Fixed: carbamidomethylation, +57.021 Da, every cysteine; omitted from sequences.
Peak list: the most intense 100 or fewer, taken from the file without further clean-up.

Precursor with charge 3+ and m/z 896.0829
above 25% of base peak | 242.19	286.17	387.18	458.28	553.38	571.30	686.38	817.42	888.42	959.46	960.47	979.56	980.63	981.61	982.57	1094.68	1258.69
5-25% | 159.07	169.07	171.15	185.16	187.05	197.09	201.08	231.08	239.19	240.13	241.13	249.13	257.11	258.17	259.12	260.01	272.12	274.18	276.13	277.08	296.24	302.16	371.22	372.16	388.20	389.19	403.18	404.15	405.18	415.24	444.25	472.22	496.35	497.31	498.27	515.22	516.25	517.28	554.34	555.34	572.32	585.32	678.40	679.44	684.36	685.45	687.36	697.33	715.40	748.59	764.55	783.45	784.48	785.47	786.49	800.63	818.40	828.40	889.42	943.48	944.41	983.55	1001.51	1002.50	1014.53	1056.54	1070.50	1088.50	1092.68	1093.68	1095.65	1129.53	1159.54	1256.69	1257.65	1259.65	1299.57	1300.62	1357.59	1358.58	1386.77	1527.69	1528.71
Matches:
#1 AVDWIFSHIDDLDAEAAMDISEGR(+10.01) (99%)
Protein: Ubiquitin carboxyl-terminal hydrolase 5 (USP5, P45974)
Position in protein: 755-778
Protein's organism: Homo sapiens
Residues whose order the peaks leave open: A1-V2, F6-D11, L12-D13
Peak assignments: [(185.16, "y1"), (242.19, "y2"), (371.22, "y3"), (458.28, "y4"), (571.30, "y5"), (686.38, "y6"), (817.42, "y7"), (888.42, "y8"), (959.46, "y9"), (1088.50, "y10"), (1159.54, "y11"), (1258.69, "y22^2"), (171.15, "b2"), (286.17, "b3"), (472.22, "b4"), (585.32, "b5"), (1299.57, "b11"), (1527.69, "b13"), (764.55, "b13^2"), (553.38, "y5-H2O"), (1070.50, "y10-H2O"), (444.25, "a4"), (159.07, "imm(W)"), (572.32, "y5 13C"), (687.36, "y6 13C"), (818.40, "y7 13C"), (889.42, "y8 13C"), (960.47, "y9 13C"), (1300.62, "b11 13C")]

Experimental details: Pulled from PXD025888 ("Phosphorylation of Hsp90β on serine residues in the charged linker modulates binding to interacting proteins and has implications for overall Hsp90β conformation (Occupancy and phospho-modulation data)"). The sample was taken from Homo sapiens. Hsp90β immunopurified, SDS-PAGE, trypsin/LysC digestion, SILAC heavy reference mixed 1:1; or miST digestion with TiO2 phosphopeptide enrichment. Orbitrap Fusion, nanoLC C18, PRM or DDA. Data were collected on Orbitrap Fusion. The fragment scans are low resolution (about ±0.5 m/z).